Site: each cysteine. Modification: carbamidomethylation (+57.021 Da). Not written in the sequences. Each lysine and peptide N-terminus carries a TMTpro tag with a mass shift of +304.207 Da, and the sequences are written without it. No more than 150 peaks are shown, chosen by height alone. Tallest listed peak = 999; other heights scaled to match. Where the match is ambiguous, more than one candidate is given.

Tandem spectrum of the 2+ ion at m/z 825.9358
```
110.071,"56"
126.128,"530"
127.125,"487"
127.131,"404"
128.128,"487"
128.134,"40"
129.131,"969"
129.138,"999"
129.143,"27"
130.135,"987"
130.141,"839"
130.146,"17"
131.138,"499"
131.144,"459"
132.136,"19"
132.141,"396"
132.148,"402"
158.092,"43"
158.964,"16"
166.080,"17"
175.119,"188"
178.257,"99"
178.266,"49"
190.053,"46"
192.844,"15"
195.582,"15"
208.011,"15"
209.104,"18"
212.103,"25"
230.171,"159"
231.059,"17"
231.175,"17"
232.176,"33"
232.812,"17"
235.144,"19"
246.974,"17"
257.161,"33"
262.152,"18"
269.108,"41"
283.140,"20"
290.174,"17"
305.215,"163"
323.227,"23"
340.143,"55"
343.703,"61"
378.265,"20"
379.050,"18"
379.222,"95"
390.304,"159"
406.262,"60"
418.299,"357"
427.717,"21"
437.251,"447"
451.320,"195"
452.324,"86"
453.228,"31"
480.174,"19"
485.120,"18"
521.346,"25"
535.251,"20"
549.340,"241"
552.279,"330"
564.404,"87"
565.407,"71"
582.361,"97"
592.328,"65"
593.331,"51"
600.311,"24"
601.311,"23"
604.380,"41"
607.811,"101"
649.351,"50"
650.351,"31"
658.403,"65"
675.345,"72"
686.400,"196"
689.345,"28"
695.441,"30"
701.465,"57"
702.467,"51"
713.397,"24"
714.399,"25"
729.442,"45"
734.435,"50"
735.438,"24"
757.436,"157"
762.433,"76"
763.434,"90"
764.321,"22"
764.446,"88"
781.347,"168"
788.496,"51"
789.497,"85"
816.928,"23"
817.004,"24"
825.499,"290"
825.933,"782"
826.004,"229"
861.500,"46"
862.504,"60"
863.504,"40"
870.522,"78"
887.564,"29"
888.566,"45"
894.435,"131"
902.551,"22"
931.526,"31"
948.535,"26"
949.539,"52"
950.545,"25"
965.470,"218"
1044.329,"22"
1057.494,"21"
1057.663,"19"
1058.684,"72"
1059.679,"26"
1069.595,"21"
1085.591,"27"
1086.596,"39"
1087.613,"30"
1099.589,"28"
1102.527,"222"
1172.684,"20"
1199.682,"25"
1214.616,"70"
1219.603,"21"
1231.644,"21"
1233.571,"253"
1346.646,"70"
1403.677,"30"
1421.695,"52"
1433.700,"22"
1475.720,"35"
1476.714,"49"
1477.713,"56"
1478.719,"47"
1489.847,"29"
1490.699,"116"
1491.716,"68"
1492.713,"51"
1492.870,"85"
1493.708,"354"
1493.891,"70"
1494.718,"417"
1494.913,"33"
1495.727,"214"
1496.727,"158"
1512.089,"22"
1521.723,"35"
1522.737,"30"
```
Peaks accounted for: 129.138 tag reporter, 130.135 tag reporter, 129.131 tag reporter, 130.141 tag reporter, 825.933 parent^2+, 126.128 tag reporter, 131.138 tag reporter, 127.125 tag reporter, 128.128 tag reporter, 131.144 tag reporter, 437.251 y3, 127.131 tag reporter, 132.148 tag reporter, 132.141 tag reporter, 418.299 b1, 552.279 y4, 1233.571 y11, 549.340 b2, 1102.527 y10, 965.470 y9, 686.400 b3, 175.119 y1, 781.347 y7, 305.215 tag ion, 390.304 a1, 757.436 b4, 894.435 y8, 607.811 b9^2+, 870.522 b5, 1214.616 b9, 658.403 a3, 110.071 imm H, 340.143 internal MHA, 729.442 a4, 158.092 y1-NH3, 269.108 internal MH, 128.134 tag reporter, 257.161 y2-NH3, 453.228 internal MHAI, 689.345 b10^2+, 1099.589 b8, 129.143 tag reporter, 521.346 a2, 816.928 parent-H2O^2+, 764.321 y7-NH3, 535.251 y4-NH3, 132.136 tag reporter, 209.104 internal HA, 231.059 internal DD, 130.146 tag reporter
Candidate sequences: {"LMHAIGGDDYVR": 0.99}
Formula: C66[13C]7H116N18[15N]2O21S | Mass error: +3.0 ppm | Share of listed intensity explained: 68% | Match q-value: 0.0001 | Observed mass: 1649.857 Da | Stretches of unproven order: G6-D8
Probable second peptide in the scan: TADGIVSHLK, charge 2, m/z 825.00; its peaks: 451.320 y1, 564.404 y2, 592.328 b3, 649.351 b4, 701.465 y3, 762.433 b5, 788.496 y4, 861.500 b6, 887.564 y5, 948.535 b7, 1085.591 b8

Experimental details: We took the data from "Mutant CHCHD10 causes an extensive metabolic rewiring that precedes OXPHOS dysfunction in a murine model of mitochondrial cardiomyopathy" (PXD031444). This one is from Mus musculus. Experimental condition: material: heart. For digestion, trypsin was used. The instrument in this experiment was Orbitrap Fusion Lumos; ions were fragmented by HCD.